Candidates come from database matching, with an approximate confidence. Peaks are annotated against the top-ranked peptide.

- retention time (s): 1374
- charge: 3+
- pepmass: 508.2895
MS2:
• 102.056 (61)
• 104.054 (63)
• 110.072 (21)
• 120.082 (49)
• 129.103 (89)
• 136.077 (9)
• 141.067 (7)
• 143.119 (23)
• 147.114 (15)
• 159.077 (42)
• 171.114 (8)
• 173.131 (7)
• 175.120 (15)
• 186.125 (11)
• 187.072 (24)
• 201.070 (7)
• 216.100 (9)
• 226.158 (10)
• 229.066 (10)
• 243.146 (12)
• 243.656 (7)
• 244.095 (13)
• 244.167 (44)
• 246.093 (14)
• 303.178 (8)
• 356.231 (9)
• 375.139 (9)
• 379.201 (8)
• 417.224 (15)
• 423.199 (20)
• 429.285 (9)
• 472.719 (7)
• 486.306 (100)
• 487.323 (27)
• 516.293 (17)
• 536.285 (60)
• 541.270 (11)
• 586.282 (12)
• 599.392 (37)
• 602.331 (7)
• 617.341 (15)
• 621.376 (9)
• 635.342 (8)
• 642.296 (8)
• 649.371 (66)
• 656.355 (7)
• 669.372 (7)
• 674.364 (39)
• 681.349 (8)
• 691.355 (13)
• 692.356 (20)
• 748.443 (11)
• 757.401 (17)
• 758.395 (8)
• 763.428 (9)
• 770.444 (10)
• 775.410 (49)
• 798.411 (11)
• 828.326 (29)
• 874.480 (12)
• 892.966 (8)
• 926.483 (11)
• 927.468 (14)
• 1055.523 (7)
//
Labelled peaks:
  649.371 b6
  536.285 b5
  775.410 y7
  674.364 y6
  110.072 imm. H
  423.199 b4
  757.401 y7-H2O
  516.293 y4
  617.341 y5
  417.224 y3
  175.120 y1
  874.480 y8
  748.443 b7
  621.376 a6
  303.178 y2
  379.201 y7-H2O(2+)
  602.331 b12-NH3(2+)
  656.355 y6-H2O
First choice: HADVLLVTGTVNQR (confidence 0.90)
Calculated mass: 1521.8263 Da | Mass error: +13.3 ppm | Matched intensity: 30% | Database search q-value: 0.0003 | Protein: NADH-quinone oxidoreductase subunit B (C3Y92_19025, A0A4P6HUP2) | Observed mass: 1521.847 Da

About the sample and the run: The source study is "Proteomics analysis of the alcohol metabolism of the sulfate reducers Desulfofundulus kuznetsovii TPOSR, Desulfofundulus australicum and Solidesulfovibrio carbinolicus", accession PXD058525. Sample conditions: material: cells; genotype: wild type; treatment: electron donor: methanol; dose: 20 mM; medium: sulfate basal medium with cobalt and vitamin B12; time: mid-exponential phase. Digestion enzyme: trypsin. The mass spectrometer used was Orbitrap Exploris 480, with HCD as the fragmentation method.